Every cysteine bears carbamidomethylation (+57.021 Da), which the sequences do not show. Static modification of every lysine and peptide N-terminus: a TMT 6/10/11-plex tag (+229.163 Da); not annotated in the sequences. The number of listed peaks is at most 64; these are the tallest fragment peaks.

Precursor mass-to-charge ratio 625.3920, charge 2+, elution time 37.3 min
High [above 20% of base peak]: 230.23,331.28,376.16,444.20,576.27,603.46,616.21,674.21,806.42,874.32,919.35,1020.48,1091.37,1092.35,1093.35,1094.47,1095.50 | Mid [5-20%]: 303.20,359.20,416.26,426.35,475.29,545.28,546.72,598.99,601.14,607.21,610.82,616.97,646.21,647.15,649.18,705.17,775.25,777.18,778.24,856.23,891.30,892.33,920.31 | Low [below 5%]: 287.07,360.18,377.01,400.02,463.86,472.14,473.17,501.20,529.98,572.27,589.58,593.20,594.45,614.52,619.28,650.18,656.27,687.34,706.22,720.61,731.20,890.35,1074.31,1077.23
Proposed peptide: TITETVK
Certainty: very high, 99%
Mods: only the fixed ones
Formula: C50[13C]8H102N10[15N]2O17
Monoisotopic mass: 1248.7695 Da
Bond coverage: 6 of 6
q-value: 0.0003
Taxon: Mus musculus
Identified fragments: 376.16 (y1); 475.29 (y2); 576.27 (y3); 705.17 (y4); 806.42 (y5); 919.35 (y6); 331.28 (b1); 444.20 (b2); 545.28 (b3); 674.21 (b4); 775.25 (b5); 874.32 (b6); 359.20 (y1-NH3); 687.34 (y4-H2O); 426.35 (b2-H2O); 656.27 (b4-H2O); 856.23 (b6-H2O); 303.20 (a1); 416.26 (a2); 616.21 (prec-H2O 2+); 377.01 (y1 iso1); 706.22 (y4 iso1); 920.31 (y6 iso1)

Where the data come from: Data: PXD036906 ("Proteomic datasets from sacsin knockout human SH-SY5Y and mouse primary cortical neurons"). The specimen is from Mus musculus. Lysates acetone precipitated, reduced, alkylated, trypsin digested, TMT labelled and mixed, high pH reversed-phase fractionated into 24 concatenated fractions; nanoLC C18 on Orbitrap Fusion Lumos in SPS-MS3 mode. Protein digestion was performed with trypsin. The fragments were produced by CID. Fragment masses are of low resolution, good to about 0.5 m/z.